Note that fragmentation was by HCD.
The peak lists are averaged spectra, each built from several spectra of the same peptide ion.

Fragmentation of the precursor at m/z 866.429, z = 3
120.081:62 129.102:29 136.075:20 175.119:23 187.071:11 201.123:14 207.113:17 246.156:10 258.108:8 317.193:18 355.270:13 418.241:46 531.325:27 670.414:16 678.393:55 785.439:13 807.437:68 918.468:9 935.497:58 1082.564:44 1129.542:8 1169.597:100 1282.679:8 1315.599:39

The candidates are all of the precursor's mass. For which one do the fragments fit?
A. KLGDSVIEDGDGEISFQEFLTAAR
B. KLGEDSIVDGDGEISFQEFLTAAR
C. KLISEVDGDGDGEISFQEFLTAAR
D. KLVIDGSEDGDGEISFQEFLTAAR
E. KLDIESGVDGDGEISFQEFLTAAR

The answer is C. The counts of b and y ions that match are 13 for A, 13 for B, 16 for C, 13 for D and 13 for E.

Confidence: high, 99%
Peak assignments: {"y10": 1169.597, "y7": 807.437, "imm. F": 120.081, "y8": 935.497, "y6": 678.393, "y4": 418.241, "y9": 1082.564, "b13": 1315.599, "y5": 531.325, "y1": 175.119, "y3": 317.193, "b6": 670.414, "IS internal": 201.123, "b7": 785.439, "b3": 355.270, "GE internal": 187.071, "y2": 246.156, "y8-NH3": 918.468, "y11": 1282.679, "b11": 1129.542, "QE internal": 258.108}